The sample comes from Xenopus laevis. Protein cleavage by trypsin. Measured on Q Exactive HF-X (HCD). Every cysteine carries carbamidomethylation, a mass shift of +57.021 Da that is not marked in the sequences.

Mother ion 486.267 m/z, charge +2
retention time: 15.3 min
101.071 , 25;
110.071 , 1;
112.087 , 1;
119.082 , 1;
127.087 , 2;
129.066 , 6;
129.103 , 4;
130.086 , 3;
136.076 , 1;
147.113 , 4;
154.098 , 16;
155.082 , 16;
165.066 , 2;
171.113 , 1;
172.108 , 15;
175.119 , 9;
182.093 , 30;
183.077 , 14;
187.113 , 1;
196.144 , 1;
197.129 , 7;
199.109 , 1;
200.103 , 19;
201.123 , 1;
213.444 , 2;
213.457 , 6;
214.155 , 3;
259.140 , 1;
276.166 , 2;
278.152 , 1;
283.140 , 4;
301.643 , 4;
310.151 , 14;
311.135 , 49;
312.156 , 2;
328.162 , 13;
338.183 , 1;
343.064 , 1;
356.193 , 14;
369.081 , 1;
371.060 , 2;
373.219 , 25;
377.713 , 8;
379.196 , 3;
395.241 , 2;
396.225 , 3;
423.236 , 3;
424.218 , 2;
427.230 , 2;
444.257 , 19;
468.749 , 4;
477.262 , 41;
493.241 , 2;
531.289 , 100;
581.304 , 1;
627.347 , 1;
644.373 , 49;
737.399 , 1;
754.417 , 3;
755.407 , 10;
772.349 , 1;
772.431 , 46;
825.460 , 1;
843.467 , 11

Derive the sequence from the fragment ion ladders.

The precursor at m/z 486.267, charge 2+, has a neutral mass of 970.519 Da.

Beginning at water plus a proton (19.018), read the y ions from the C-terminus:
y1 175.119: +156.101 = R
y2 276.166: +101.047 = T
y3 373.219: +97.053 = P
y4 444.257: +71.038 = A
y5 531.289: +87.032 = S
y6 644.373: +113.084 = L/I
y7 772.431: +128.058 = Q
y8 843.467: +71.036 = A
Beyond the last y ion, up to the whole peptide (MH+): 128.06 = Q

Take a proton (1.007) as the start and read the b series from the N-terminus:
b2 200.103: +199.096 = a gap consistent with A + Q
b3 328.162: +128.059 = Q

We match the spectrum to QAQISAPTR, calculated mass 970.520 Da. The mass differences alone cannot distinguish L from I.

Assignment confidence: 99%
Labelled peaks:
101.07  a_1+
112.09  imm R-NH3
171.11  internal-PT-CO
172.11  a_2+
175.12  y_1+
182.09  b_2-H2O+
183.08  b_2-NH3+
199.11  internal-PT
200.10  b_2+
201.12  internal-IS
259.14  y_2-NH3+
276.17  y_2+
310.15  b_3-H2O+
311.14  b_3-NH3+
328.16  b_3+
356.19  y_3-NH3+
373.22  y_3+
377.71  y_7-H2O++
423.24  b_4-H2O+
424.22  b_4-NH3+
427.23  y_4-NH3+
444.26  y_4+
477.26  prec-H2O++
531.29  y_5+
581.30  b_6-H2O+
627.35  y_6-NH3+
644.37  y_6+
754.42  y_7-H2O+
755.41  y_7-NH3+
772.43  y_7+
825.46  y_8-H2O+
843.47  y_8+